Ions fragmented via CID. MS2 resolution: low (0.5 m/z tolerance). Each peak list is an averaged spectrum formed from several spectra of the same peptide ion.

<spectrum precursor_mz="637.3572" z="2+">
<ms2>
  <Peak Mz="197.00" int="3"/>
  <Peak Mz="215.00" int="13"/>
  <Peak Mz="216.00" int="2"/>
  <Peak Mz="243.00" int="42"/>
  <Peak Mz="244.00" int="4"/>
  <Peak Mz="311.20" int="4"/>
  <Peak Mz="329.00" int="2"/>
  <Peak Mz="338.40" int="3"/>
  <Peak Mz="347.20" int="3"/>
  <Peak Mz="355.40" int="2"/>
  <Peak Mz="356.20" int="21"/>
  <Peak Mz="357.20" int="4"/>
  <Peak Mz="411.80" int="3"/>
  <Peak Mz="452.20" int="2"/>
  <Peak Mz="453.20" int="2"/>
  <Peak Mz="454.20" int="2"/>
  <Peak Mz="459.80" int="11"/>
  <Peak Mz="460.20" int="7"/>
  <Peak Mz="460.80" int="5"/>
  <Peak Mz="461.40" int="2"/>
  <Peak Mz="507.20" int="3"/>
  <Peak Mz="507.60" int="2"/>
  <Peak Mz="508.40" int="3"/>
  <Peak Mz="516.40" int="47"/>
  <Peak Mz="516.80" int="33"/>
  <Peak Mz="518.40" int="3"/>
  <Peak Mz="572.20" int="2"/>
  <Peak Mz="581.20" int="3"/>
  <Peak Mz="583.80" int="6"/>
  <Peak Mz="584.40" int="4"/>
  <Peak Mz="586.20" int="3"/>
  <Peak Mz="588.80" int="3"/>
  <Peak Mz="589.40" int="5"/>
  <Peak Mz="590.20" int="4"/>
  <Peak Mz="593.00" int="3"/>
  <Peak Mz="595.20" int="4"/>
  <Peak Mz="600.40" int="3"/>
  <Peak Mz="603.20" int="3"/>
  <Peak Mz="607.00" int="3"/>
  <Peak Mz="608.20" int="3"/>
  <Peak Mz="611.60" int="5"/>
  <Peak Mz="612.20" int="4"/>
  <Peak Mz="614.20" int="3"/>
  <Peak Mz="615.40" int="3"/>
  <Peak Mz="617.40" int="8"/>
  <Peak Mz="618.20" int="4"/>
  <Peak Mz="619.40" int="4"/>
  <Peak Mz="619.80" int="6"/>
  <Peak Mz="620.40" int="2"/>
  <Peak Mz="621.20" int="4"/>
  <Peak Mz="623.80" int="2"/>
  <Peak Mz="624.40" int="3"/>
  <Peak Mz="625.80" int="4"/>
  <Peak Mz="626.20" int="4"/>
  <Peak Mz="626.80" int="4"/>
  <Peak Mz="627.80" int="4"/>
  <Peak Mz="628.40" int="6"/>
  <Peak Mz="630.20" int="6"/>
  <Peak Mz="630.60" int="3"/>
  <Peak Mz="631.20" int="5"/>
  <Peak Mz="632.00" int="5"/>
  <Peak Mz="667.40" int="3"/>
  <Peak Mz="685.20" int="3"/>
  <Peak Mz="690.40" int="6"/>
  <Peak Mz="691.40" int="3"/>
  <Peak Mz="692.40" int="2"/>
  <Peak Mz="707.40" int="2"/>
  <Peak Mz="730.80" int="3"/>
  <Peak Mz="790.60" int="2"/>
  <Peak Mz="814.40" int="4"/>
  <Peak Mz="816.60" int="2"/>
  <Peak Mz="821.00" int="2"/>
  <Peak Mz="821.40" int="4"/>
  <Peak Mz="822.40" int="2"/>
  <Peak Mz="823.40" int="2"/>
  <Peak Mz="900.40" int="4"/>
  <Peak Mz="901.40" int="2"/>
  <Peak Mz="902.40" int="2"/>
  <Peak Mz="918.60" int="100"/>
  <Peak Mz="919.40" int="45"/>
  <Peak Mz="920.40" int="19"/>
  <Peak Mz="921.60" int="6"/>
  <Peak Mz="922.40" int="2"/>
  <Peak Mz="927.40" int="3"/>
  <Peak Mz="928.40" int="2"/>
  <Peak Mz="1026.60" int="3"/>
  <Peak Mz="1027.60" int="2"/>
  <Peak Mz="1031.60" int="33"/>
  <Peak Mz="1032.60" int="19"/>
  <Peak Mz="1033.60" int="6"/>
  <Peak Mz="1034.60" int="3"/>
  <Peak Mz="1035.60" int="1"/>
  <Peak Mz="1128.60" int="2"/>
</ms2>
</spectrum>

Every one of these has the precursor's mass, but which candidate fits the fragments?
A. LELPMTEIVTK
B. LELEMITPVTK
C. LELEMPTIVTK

The peptide is LELPMTEIVTK (A).

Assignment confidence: firm, 99%
Fragment assignments: a2 = 215.00 | b2 = 243.00 | y3 = 347.20 | b3 = 356.20 | b3 isotope = 357.20 | b4 = 453.20 | y8^2+ = 459.80 | y9^2+ = 516.40 | b5 = 584.40 | y5 = 589.40 | b6-H2O = 667.40 | y6 = 690.40 | y6 isotope = 691.40 | b7 = 814.40 | y7 = 821.40 | y7 isotope = 822.40 | y8-H2O = 900.40 | y8 = 918.60 | y8 isotope = 919.40 | b8 = 927.40 | b9 = 1026.60 | b9 isotope = 1027.60 | y9 = 1031.60 | y9 isotope = 1032.60